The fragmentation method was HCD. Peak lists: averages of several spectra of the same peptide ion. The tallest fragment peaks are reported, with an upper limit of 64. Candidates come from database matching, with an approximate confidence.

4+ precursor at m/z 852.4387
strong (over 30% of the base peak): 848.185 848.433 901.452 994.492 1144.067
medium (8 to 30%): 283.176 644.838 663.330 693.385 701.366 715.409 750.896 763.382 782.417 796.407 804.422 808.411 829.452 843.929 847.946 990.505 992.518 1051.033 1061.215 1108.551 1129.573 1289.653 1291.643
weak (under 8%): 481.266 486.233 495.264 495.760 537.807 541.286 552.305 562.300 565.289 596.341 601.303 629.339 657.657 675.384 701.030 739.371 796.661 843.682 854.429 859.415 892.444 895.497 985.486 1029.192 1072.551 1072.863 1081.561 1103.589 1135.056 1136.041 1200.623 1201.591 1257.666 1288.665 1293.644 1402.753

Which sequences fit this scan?
QPPGKALEWLADIWWDDKKHYNPSLKDR
Confidence: almost certain

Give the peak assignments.
m/z 283.18: int. PGK
m/z 486.23: int. WLAD
m/z 495.26: b9-H2O++
m/z 495.76: b9-NH3++
m/z 552.31: b10-NH3++
m/z 562.30: b6-NH3
m/z 565.29: y9++
m/z 596.34: int. PGKALE
m/z 601.30: y14+++
m/z 629.34: y10++
m/z 644.84: b12-H2O++
m/z 663.33: y15+++
m/z 675.38: b7-NH3
m/z 693.39: y11++
m/z 701.03: y16+++
m/z 701.37: y16+++ 13C
m/z 715.41: y6
m/z 739.37: y17+++
m/z 750.90: y12++
m/z 804.42: b8-NH3
m/z 808.41: y13++
m/z 829.45: y7
m/z 847.95: parent-H2O++++
m/z 848.19: parent-NH3++++
m/z 848.43: parent-NH3++++ 13C
m/z 892.44: y14-H2O++
m/z 901.45: y14++
m/z 985.49: y15-H2O++
m/z 990.51: b9-NH3
m/z 992.52: y8
m/z 994.49: y15++
m/z 1051.03: y16++
m/z 1061.22: y26+++
m/z 1103.59: b10-NH3
m/z 1108.55: y17++
m/z 1129.57: y9
m/z 1135.06: y18-H2O++
m/z 1144.07: y18++
m/z 1200.62: y19++
m/z 1257.67: y10
m/z 1288.67: b12-H2O
m/z 1289.65: b21++
m/z 1293.64: y20++
m/z 1402.75: b13-NH3

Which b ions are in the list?
b21.